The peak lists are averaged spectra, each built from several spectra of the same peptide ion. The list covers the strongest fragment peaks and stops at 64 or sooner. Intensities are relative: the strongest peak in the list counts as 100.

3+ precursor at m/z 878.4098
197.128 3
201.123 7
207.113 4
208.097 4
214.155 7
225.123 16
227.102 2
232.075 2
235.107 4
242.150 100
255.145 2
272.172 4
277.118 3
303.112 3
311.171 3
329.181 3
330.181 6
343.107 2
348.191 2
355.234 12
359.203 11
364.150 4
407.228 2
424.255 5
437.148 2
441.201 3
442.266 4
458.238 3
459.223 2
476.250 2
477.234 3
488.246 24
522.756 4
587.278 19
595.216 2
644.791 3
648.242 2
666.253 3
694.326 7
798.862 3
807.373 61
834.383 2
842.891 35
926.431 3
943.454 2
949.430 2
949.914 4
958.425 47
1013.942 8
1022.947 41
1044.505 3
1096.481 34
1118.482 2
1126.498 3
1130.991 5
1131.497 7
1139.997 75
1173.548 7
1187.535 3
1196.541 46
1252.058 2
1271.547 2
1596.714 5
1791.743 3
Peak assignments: 272.172 is y2, 359.203 is y3, 488.246 is y4, 943.454 is y8, 1044.505 is y9, 522.756 is y9++, 1173.548 is y10, 587.278 is y10++, 644.791 is y11++, 694.326 is y12++, 807.373 is y14++, 842.891 is y15++, 958.425 is y17++, 1022.947 is y18++, 1096.481 is y19++, 1139.997 is y20++, 1196.541 is y21++, 242.150 is b2, 355.234 is b3, 442.266 is b4, 255.145 is y2-NH3, 926.431 is y8-NH3, 1271.547 is y11-NH3, 1596.714 is y14-NH3, 798.862 is y14-NH3++, 834.383 is y15-NH3++, 949.914 is y17-NH3++, 1013.942 is y18-H2O++, 1130.991 is y20-H2O++, 1187.535 is y21-H2O++, 1252.058 is y22-NH3++, 225.123 is b2-NH3, 424.255 is b4-H2O, 214.155 is a2, 201.123 is IS internal, 207.113 is SF-CO internal, 227.102 is PE internal, 232.075 is C(cam)A internal, 235.107 is SF internal, 277.118 is FE internal, 303.112 is C(cam)AA internal, 311.171 is QIS-H2O internal, 329.181 is QIS internal, 330.181 is ISF-H2O internal, 348.191 is ISF internal, 364.150 is SFE internal, 437.148 is FEC(cam) internal, 441.201 is PEVD internal, 476.250 is QISF internal, 477.234 is ISFE internal, 1131.497 is y20-H2O++ M+1
Peptide matches:
1. LQISFEC(cam)AAPEVDETPRSDESPR - 99%
Modified residues: carbamidomethylation on C7; Theoretical neutral mass: 2632.2075 Da; Intensity explained: 95%; Bond coverage: 15 of 22; Residues whose order the peaks leave open: L1-Q2, C7-A8, P10-E11, P16-D19, P22-R23

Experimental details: Organism of origin: Escherichia coli. Ions fragmented via HCD.